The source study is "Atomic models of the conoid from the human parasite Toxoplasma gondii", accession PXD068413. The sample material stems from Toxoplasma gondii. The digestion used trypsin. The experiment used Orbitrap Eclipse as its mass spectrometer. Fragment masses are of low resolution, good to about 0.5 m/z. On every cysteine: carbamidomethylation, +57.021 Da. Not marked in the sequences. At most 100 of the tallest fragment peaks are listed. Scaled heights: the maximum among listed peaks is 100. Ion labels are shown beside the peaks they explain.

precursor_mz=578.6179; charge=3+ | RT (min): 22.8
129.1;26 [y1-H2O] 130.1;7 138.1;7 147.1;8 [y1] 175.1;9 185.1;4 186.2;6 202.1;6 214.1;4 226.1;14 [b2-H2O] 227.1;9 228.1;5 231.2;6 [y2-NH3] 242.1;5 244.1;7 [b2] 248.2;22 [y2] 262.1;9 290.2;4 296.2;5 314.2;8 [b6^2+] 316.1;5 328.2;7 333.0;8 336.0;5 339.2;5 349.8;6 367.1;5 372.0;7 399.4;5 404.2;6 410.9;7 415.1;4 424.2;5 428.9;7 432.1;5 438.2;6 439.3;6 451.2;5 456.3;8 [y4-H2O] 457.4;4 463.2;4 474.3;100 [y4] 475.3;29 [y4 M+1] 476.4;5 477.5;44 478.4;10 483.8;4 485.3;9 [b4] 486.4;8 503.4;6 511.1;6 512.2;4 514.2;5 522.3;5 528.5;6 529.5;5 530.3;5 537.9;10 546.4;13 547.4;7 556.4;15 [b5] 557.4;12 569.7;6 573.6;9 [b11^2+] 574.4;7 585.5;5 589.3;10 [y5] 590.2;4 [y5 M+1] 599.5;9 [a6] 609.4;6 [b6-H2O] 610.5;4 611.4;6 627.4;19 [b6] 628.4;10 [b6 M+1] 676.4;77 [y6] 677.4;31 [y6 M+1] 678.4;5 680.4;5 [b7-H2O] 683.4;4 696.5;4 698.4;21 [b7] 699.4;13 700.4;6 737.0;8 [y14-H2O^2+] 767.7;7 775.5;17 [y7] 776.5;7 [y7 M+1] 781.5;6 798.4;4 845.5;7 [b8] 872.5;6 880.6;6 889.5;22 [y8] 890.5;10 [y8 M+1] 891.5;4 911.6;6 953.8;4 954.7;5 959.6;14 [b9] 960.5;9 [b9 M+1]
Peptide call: DKQLAAAM[Oxidation]NVSDPETK, probability 99%
Modified residues: oxidation on M8
Elemental formula: C71H120N20O28S
Calculated mass: 1732.8302 Da
Error: +1.0 ppm
Cleavages seen: 12 of 15
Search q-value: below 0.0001
From protein: Uncharacterized protein (TGME49_230340, S8GB40)
Location: 496-511
Precursor neutral mass: 1732.832 Da
Order not shown by the fragments: D1-K2, Q3-L4, P13-E14